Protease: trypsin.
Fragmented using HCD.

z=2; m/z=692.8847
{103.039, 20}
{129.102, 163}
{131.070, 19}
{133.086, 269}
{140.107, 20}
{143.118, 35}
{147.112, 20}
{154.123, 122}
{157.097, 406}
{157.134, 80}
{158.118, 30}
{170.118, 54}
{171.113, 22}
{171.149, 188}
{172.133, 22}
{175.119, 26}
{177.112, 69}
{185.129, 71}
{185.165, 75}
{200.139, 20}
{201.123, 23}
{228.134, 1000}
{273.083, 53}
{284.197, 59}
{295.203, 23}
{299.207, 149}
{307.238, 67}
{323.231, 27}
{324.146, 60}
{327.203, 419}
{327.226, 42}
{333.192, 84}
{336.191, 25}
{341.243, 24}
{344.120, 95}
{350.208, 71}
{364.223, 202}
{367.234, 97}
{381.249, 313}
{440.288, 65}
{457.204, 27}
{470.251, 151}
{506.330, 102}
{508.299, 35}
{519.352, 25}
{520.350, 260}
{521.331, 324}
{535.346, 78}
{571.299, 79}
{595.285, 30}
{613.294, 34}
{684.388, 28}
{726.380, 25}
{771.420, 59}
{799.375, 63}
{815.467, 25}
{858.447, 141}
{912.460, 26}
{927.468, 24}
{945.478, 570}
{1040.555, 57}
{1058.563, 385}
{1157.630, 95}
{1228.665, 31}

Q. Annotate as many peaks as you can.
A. {"147.112": "y_1 +K", "333.192": "y_2 +W", "470.251": "y_3 +H", "571.299": "y_4 +T", "684.388": "y_5 +L", "771.420": "y_6 +S", "858.447": "y_7 +S", "945.478": "y_8 +S", "1058.563": "y_9 +L", "1157.630": "y_10 +V", "1228.665": "y_11 +A", "157.097": "b_1 +[+43.0058]-L", "228.134": "b_2 +A", "327.203": "b_3 +V", "440.288": "b_4 +L", "927.468": "y_8-H2O", "1040.555": "y_9-H2O", "129.102": "a_1", "200.139": "a_2", "299.207": "a_3", "143.118": "int AV-CO", "171.113": "int AV", "201.123": "int LS", "284.197": "int AVL", "324.146": "int HW"}

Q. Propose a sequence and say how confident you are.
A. {"[+43.0058]-LAVLSSSLTHWK": "90%"}

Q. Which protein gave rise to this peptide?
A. Ragulator complex protein LAMTOR1 (Lamtor1, Q9CQ22), residues 92 to 103.